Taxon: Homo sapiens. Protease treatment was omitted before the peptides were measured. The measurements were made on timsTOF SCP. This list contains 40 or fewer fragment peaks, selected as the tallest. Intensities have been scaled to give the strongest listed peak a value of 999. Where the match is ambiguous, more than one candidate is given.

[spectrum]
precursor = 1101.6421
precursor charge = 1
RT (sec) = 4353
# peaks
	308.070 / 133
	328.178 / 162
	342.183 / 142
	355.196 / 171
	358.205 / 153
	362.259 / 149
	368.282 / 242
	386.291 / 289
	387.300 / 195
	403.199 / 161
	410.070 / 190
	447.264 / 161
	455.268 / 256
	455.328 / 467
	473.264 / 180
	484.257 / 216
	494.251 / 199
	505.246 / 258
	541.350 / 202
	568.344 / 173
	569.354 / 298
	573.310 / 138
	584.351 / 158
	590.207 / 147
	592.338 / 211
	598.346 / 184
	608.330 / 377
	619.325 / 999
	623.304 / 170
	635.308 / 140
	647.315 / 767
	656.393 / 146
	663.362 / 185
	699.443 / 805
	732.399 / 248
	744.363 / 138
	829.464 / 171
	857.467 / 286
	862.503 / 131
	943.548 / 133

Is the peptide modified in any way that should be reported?
Yes. Reportable: cyclisation to pyroglutamate on the N-terminus.

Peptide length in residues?
It contains 9 residues.

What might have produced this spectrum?
1. [-17.0265]-QKYPFPILI	secure, 99%

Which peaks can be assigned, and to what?
- 342.183: int. PFP
- 403.199: b3
- 455.268: int. PFPI
- 455.328: y4
- 505.246: int. YPFP
- 568.344: int. PFPIL
- 619.325: a5
- 647.315: b5
- 699.443: y6
- 744.363: b6
- 829.464: a7
- 857.467: b7
- 862.503: y7

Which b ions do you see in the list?
b3, b5, b6 and b7.